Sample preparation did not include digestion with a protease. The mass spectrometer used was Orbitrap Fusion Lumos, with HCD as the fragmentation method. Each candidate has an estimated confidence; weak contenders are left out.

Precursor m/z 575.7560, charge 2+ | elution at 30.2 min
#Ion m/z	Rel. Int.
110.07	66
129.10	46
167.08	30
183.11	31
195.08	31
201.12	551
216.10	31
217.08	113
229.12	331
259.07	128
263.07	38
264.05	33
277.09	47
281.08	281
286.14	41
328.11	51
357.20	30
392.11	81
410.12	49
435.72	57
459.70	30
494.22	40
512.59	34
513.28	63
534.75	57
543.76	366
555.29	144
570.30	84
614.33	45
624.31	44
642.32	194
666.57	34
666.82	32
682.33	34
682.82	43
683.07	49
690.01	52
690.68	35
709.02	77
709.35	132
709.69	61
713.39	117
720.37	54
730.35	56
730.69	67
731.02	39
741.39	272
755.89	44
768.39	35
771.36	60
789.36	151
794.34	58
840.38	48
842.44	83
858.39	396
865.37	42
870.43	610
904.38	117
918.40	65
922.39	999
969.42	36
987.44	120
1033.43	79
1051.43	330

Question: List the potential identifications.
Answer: {"VEGAREVEM[Oxidation]D": 0.99}

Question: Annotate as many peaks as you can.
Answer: y2 (281.08); y3 (410.12); y6 (794.34); y7 (865.37); y8 (922.39); y9 (1051.43); b2 (229.12); b3 (286.14); b5 (513.28); b6 (642.32); b7 (741.39); b8 (870.43); b8++ (435.72); y2-CH4SO (217.08); y2-H2O (263.07); y3-H2O (392.11); y8-CH4SO (858.39); y8-H2O (904.38); y9-CH4SO (987.44); y9-H2O (1033.43); b6-H2O (624.31); a2 (201.12); a6 (614.33); a7 (713.39); a8 (842.44); precursor-CH4SO++ (543.76); internal EM[Oxidation]-H2O (259.07); internal EM[Oxidation] (277.09)

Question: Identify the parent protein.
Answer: Carbamoyl-phosphate synthase [ammonia], mitochondrial (CPS1, P31327), residues 1170 to 1179.

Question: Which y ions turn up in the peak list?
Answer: y2, y3, y6, y7, y8 and y9.